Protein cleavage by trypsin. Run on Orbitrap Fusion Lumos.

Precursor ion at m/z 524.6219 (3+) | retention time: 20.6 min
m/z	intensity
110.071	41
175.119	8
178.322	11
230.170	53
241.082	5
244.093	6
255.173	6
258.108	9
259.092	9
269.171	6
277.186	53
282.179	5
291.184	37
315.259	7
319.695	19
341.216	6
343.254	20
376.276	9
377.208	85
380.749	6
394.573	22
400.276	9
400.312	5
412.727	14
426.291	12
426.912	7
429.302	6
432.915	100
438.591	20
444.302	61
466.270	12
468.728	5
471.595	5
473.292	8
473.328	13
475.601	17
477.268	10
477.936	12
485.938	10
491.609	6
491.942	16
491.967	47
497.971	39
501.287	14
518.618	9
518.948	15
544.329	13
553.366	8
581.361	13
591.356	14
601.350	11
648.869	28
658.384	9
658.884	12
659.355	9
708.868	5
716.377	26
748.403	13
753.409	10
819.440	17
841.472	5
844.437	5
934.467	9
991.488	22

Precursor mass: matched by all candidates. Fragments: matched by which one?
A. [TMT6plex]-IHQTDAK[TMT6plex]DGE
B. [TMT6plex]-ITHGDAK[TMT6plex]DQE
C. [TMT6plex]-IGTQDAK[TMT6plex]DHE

B, peptide [TMT6plex]-ITHGDAK[TMT6plex]DQE. Matching b and y ions: 3 for A, 14 for B and 2 for C.

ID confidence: high
Fragment assignments: y(4) = 748.403, y(5) = 819.440, y(6) = 934.467, y(7) = 991.488, b(1) = 343.254, b(2) = 444.302, b(3) = 581.361, b(3) 2+ = 291.184, b(4) 2+ = 319.695, b(5) = 753.409, b(5) 2+ = 377.208, b(6) 2+ = 412.727, b(7) 2+ = 591.356, b(8) 2+ = 648.869, y(2)-H2O = 258.108, y(2)-NH3 = 259.092, b(2)-H2O = 426.291, b(3)-H2O 2+ = 282.179, a(1) = 315.259, a(3) = 553.366, p-H2O 3+ = 518.618, p-NH3 3+ = 518.948, int. DQ = 244.093, int. AK[TMT6plex] = 429.302, int. K[TMT6plex]D = 473.292, int. DAK[TMT6plex] = 544.329, int. K[TMT6plex]DQ = 601.350, int. DAK[TMT6plex]D = 659.355, imm(H) = 110.071, whole tag = 230.170